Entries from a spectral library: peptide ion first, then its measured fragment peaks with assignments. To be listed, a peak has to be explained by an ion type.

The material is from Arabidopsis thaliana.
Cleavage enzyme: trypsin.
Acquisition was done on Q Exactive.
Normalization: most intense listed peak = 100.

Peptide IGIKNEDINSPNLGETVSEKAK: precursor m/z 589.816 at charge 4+
385.710|16% = b7 2+
424.901|8% = y12 3+
499.272|4% = b9 2+
511.255|5% = internal-PNLGE
531.296|7% = y10 2+
534.269|5% = b10-NH3 2+
562.321|46% = y5
612.302|3% = internal-PNLGET
627.839|17% = y12-H2O 2+
636.843|100% = y12 2+
639.823|12% = b12-NH3 2+
661.393|18% = y6
671.342|15% = y13-H2O 2+
680.360|34% = y13 2+
696.375|3% = b13-NH3 2+
724.393|4% = b14-H2O 2+
728.869|16% = y14-NH3 2+
737.380|25% = y14 2+
753.389|14% = b7-NH3
762.440|32% = y7
770.411|98% = b7
883.487|36% = b8
891.482|22% = y8
930.491|9% = y9-H2O
948.502|97% = y9
997.521|6% = b9
1061.587|43% = y10
1066.558|6% = b10-H2O
1084.567|8% = b10
1175.627|21% = y11
1272.688|27% = y12
Reliability: confident, 99%